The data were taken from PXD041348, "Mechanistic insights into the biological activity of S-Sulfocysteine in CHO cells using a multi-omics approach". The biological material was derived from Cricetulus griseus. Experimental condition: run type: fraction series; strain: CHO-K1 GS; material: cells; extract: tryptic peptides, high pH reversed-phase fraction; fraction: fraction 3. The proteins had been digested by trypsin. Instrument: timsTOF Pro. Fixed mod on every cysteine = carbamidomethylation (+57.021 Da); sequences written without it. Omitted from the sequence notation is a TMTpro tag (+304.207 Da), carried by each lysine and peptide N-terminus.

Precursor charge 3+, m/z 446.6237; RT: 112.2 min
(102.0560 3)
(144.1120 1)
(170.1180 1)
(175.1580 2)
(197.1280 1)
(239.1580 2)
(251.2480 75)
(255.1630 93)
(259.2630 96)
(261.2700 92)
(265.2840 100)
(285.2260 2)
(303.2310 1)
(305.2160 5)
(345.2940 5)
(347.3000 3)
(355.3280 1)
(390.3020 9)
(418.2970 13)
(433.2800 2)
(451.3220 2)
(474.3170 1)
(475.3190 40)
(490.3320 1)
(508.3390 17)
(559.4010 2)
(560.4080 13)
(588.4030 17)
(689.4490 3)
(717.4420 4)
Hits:
  LGLELGK (99%)
Chemical formula: C49[13C]14H110N10[15N]4O16 | Calculated monoisotopic mass: 1336.8575 Da | Order not shown by the fragments: none
Matched peaks: 102.06 is immonium E | 305.22 is whole tag | 390.30 is a1 | 418.30 is b1 | 451.32 is y1 | 475.32 is b2 | 490.33 is y2-H2O | 508.34 is y2 | 560.41 is a3 | 588.40 is b3 | 689.45 is a4 | 717.44 is b4